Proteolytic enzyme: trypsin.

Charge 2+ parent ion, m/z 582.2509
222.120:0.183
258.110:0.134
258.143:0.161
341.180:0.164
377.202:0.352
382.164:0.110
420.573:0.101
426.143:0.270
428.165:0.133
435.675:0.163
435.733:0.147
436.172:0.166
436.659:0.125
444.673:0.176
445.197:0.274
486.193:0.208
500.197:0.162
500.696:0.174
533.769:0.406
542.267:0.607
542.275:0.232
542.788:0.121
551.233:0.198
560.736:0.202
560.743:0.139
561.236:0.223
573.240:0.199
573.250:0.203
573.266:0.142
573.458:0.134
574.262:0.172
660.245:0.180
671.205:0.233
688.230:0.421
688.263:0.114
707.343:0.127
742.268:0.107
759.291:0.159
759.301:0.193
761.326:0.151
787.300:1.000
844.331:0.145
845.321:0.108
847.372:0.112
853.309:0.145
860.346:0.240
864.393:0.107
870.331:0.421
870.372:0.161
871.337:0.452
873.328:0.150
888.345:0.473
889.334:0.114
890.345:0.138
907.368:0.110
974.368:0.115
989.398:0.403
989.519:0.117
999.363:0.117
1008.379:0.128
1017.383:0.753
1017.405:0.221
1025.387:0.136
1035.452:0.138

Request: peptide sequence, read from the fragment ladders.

The precursor m/z of 582.2509 at charge 2+ translates to a neutral mass of 1162.487 Da.

b ions read from the N-terminal end; the starting point is a proton (1.007):
b 445.197: +444.190 = a stretch that the mass alone does not identify
b 688.230: +243.033 = Y(+79.97)
b 787.300: +99.070 = V
b 888.345: +101.045 = T
b 1017.383: +129.038 = E
Difference between MH+ less water and the last b ion: 128.10 = K

Combined: (444.190 Da)Y(ph)VTEK. These steps give only the mass of each gap.

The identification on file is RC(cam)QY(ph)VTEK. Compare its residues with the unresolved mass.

RC(cam)Q accounts for the 444.190 gap (calc. 444.190).
Its calculated mass is 1162.484 Da, and the precursor gives 1162.487.

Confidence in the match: confident, 99%
Assigned peaks:
y2-H2O	258.143
y3	377.202
b3-NH3	428.165
b6-H2O^2	435.675
b6^2	444.673
b3	445.197
b7-H2O^2	500.197
b7-H2O^2 M+1	500.696
precursor-H2O^2	573.240
b4-NH3	671.205
b4	688.230
a5	759.301
b5	787.300
y6	847.372
a6	860.346
b6-H2O	870.331
b6-H2O M+1	871.337
b6	888.345
y7-H2O	989.398
b7-H2O	999.363
b7	1017.383